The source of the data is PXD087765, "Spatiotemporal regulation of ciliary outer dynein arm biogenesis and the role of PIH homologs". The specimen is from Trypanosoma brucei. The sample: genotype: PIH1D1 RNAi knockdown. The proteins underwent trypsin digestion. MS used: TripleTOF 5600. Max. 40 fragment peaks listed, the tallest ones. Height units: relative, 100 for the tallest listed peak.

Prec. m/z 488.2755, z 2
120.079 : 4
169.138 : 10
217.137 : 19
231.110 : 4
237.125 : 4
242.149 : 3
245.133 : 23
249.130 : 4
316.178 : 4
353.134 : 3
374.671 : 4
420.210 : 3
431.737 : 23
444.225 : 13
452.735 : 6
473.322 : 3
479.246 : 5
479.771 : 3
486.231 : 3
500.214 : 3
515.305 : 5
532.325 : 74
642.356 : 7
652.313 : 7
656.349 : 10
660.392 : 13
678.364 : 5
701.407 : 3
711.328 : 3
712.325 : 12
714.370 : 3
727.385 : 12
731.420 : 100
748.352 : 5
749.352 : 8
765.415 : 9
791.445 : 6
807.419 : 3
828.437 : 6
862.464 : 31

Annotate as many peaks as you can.
120.079 (imm F) | 217.137 (a2) | 245.133 (b2) | 316.178 (b3) | 431.737 (y7++) | 444.225 (b4) | 479.771 (parent-NH3++) | 515.305 (y4-NH3) | 532.325 (y4) | 660.392 (y5) | 731.420 (y6) | 862.464 (y7)

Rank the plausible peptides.
LMAQPFLR 98%